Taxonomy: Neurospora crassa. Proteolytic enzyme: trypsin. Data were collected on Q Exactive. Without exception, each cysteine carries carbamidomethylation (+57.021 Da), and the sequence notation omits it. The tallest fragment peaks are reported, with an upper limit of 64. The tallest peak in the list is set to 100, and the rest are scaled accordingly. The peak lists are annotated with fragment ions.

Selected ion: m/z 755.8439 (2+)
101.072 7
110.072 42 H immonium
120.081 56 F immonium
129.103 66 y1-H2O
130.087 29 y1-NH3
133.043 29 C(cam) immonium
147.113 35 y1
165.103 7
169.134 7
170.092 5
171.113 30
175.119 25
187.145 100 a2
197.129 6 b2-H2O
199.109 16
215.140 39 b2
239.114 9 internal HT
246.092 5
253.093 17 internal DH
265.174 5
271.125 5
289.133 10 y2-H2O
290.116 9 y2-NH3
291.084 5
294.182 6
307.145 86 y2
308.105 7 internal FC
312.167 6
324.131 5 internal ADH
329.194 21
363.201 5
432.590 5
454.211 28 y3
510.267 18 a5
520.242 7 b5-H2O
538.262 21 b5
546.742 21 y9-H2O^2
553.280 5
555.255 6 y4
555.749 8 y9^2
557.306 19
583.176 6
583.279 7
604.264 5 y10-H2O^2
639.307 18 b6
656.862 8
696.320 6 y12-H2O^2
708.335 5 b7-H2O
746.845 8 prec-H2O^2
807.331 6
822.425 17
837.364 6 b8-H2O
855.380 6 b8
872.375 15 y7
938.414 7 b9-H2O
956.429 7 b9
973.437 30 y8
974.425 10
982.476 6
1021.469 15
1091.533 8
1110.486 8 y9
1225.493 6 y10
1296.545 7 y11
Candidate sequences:
#1 TLADHTSETTFCK (confidence 99%)
Mods: only the fixed ones | Formula: C63H99N17O24S | Matched intensity: 75% | Backbone bonds with an ion: 10 of 12 | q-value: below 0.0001 | Species: Neurospora crassa